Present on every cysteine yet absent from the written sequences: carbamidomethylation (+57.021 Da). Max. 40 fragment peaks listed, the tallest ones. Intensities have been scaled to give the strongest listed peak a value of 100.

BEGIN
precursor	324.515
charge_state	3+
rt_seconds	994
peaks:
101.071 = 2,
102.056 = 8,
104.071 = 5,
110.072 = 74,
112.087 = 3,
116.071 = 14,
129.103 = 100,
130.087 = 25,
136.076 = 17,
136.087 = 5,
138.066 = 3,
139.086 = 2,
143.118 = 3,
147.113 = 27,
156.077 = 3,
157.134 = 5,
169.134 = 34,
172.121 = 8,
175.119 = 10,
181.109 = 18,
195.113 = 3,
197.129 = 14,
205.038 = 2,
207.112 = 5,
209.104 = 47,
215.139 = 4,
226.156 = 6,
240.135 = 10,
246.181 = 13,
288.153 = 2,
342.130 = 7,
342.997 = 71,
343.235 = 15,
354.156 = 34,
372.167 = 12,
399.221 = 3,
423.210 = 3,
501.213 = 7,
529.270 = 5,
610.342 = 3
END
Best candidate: HAYEKPVK 0.99
Modifications: none; Chemical formula: C45H70N12O12; Calculated monoisotopic mass: 970.5236 Da; Backbone bonds with an ion: 6 of 7; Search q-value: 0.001
Peak identities: {"y1-H2O": 129.103, "immonium H": 110.072, "b2": 209.104, "b3-H2O": 354.156, "int(PV-CO)": 169.134, "y1": 147.113, "y1-NH3": 130.087, "a2": 181.109, "immonium Y": 136.076, "y3": 343.235, "int(PV)": 197.129, "y2": 246.181, "b3": 372.167, "immonium E": 102.056, "y3 2+": 172.121, "b4": 501.213, "int(KP)": 226.156}

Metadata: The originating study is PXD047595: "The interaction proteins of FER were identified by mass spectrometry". Biological source: Arabidopsis thaliana. Sample details: genotype: FER-GFP transgenic; treatment: FER-GFP pull-down. The sample was digested using trypsin. Instrument: Q Exactive Plus (fragmentation by HCD).